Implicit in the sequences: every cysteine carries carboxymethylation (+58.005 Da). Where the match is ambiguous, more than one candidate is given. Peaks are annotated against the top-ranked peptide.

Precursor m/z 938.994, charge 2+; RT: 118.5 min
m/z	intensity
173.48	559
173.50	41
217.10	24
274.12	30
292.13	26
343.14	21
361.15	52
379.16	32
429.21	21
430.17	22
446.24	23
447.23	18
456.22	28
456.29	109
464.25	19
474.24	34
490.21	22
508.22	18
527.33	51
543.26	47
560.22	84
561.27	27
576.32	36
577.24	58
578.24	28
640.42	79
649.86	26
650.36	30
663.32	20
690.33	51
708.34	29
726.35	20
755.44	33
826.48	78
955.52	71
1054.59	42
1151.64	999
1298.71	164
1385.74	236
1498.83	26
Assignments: 456.29 -> y4; 527.33 -> y5; 640.42 -> y6; 755.44 -> y7; 826.48 -> y8; 955.52 -> y9; 1054.59 -> y10; 1151.64 -> y11; 576.32 -> y11(2+); 1298.71 -> y12; 649.86 -> y12(2+); 1385.74 -> y13; 1498.83 -> y14; 292.13 -> b3; 379.16 -> b4; 726.35 -> b7; 274.12 -> b3-H2O; 361.15 -> b4-H2O; 474.24 -> b5-H2O; 561.27 -> b6-H2O; 708.34 -> b7-H2O; 650.36 -> y12(2+) iso1
Call: GSFSLSFPVEADLAPIAR (0.99)
Elemental formula: C86H133N21O26
Monoisotopic mass: 1875.9731 Da
Explained intensity: 67%
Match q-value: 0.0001

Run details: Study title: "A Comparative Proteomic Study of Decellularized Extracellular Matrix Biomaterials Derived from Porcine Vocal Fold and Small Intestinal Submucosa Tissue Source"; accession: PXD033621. The analysed material came from Sus scrofa. Sample conditions: material: small intestinal submucosa; treatment: decellularized (commercial). The peptides result from digestion with trypsin. Acquisition instrument: Orbitrap Fusion.